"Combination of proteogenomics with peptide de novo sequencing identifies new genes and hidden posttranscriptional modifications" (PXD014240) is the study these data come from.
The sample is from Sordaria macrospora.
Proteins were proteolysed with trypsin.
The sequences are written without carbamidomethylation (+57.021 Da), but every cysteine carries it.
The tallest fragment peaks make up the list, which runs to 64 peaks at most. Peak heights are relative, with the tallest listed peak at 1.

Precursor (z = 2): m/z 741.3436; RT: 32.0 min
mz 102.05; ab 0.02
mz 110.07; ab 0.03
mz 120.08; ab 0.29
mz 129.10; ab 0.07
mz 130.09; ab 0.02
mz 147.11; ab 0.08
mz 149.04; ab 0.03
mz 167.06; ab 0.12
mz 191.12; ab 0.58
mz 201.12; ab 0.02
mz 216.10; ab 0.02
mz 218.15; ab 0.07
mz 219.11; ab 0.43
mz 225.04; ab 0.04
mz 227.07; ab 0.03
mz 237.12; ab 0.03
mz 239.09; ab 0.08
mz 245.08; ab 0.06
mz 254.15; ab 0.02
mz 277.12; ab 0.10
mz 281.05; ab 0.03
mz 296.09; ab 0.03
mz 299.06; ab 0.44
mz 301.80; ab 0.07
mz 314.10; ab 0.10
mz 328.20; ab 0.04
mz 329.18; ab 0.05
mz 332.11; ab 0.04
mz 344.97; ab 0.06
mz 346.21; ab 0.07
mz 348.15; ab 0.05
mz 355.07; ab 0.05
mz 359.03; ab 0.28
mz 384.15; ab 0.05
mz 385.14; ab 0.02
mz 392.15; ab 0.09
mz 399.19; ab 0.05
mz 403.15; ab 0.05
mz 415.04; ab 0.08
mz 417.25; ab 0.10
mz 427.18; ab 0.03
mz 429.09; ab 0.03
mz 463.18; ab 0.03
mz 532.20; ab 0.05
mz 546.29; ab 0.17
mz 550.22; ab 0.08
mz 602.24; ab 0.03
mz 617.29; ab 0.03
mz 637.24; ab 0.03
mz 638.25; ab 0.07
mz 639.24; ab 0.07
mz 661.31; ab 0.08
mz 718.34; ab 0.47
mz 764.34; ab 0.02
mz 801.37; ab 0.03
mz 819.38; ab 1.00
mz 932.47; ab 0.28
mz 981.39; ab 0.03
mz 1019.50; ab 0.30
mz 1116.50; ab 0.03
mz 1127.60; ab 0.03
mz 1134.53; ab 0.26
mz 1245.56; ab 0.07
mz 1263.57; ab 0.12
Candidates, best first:
  AFEDSITGDEAQAK (very high, 99%)
Monoisotopic mass: 1480.6682 Da
Error: +3.0 ppm
Explained intensity: 74%
Backbone bonds with an ion: 12 of 13
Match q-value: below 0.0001
Protein: 3-phytase (SMACR_00997, A0A8S8ZJ10)
Position in protein: 316-329
Residues the ladder does not order: A1-F2
Interpreted peaks: 102.05 [imm. E], 120.08 [imm. F], 129.10 [y1-18], 130.09 [y1-17], 147.11 [y1], 191.12 [a2], 201.12 [y2-17], 218.15 [y2], 219.11 [b2], 227.07 [internal-ED-18], 245.08 [internal-ED], 277.12 [internal-FE], 314.10 [internal-EDS-18], 328.20 [y3-18], 329.18 [y3-17], 332.11 [internal-EDS], 346.21 [y3], 348.15 [b3], 392.15 [internal-FED], 403.15 [internal-TGDE], 417.25 [y4], 463.18 [b4], 532.20 [b5-18], 546.29 [y5], 550.22 [b5], 661.31 [y6], 718.34 [y7], 764.34 [b7], 801.37 [y8-18], 819.38 [y8], 932.47 [y9], 1019.50 [y10], 1134.53 [y11], 1245.56 [y12-18], 1263.57 [y12]